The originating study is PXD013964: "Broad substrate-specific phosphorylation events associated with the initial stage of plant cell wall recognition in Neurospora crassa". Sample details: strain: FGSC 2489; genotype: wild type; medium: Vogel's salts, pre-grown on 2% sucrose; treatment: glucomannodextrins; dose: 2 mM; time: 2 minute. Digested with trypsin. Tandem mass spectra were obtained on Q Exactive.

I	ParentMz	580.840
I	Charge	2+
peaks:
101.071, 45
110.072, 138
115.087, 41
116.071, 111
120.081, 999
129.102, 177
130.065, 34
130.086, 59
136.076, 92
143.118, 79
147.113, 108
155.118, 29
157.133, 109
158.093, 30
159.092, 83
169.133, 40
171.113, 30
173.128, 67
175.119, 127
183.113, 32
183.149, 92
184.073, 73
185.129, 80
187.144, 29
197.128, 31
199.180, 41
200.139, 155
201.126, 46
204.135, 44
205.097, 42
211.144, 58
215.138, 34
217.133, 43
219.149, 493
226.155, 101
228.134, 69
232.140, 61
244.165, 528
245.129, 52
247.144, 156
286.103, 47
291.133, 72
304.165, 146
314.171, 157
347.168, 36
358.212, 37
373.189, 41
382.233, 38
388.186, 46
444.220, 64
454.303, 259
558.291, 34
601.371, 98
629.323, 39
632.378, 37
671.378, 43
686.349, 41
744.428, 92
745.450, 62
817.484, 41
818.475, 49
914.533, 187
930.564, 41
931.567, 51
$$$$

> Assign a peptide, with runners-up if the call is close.
VFGIE[+14.0157]FPLPK - 90%

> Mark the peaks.
Imm-F = 120.081, y1-H2O = 129.102, y1-NH3 = 130.086, GI-CO internal = 143.118, y1 = 147.113, GI internal = 171.113, PL-CO internal = 183.149, FG internal = 205.097, PL internal = 211.144, FP-CO internal = 217.133, a2 = 219.149, y2-H2O = 226.155, y2 = 244.165, FP internal = 245.129, b2 = 247.144, E[+14.0157]F internal = 291.133, b3 = 304.165, GIE[+14.0157] internal = 314.171, FPL internal = 358.212, E[+14.0157]FP internal = 388.186, y4 = 454.303, y5 = 601.371, y6 = 744.428, y8 = 914.533